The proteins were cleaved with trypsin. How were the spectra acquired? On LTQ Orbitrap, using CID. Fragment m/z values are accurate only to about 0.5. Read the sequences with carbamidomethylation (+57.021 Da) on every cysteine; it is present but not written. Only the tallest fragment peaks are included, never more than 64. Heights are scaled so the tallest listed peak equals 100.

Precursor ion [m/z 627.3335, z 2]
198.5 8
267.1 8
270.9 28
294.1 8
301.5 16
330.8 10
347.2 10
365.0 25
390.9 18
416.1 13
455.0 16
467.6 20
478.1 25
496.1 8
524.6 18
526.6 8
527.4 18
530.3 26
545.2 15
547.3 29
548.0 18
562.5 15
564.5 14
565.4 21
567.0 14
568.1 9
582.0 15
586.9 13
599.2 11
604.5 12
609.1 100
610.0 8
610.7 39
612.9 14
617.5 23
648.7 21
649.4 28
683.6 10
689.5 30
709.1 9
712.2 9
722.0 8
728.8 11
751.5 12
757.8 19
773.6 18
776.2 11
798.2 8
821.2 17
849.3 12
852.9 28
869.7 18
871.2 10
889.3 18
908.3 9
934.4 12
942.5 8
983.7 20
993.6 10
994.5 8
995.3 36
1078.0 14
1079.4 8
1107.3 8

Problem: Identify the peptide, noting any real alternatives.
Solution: AAQLASFSIAM(+15.99)K, 99%

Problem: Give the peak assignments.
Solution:
m/z 547.3: y(5)-H2O or y(10)-H2O++
m/z 270.9: b(3)
m/z 478.1: y(4)
m/z 365.0: y(3)
m/z 889.3: b(9)
m/z 455.0: b(5)
m/z 776.2: b(8)
m/z 712.2: y(6)
m/z 294.1: y(2)
m/z 942.5: b(10)-H2O
m/z 1107.3: b(11)

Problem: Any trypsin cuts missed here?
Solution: No missed sites.